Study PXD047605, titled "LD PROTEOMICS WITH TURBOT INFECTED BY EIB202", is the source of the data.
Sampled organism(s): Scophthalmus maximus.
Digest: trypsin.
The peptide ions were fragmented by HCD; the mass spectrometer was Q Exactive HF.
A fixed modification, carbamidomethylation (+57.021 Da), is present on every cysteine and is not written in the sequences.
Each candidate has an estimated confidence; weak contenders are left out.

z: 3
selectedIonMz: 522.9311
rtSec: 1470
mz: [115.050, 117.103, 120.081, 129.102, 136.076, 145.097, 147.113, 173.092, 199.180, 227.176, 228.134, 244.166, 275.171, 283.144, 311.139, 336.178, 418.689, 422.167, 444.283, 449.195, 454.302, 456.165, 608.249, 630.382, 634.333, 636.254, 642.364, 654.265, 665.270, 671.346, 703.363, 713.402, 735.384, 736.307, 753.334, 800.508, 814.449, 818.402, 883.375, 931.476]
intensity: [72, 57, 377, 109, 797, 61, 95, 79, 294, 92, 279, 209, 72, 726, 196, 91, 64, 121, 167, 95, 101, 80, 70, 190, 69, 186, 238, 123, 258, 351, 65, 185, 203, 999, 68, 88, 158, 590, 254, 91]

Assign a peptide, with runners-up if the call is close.
* M(+15.99)HGGGPTVTAGMPLPK | 0.99

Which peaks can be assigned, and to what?
147.113 -> y1; 244.166 -> y2; 454.302 -> y4; 642.364 -> y6; 713.402 -> y7; 814.449 -> y8; 456.165 -> b5; 654.265 -> b7; 753.334 -> b8; 129.102 -> y1-H2O; 636.254 -> b7-H2O; 418.689 -> b9-H2O(2+)
Another precursor seems to contribute: YFAGWCDK/2 at m/z 523.72, with 311.139 -> b2; 422.167 -> y3; 608.249 -> y4; 665.270 -> y5; 736.307 -> y6; 883.375 -> y7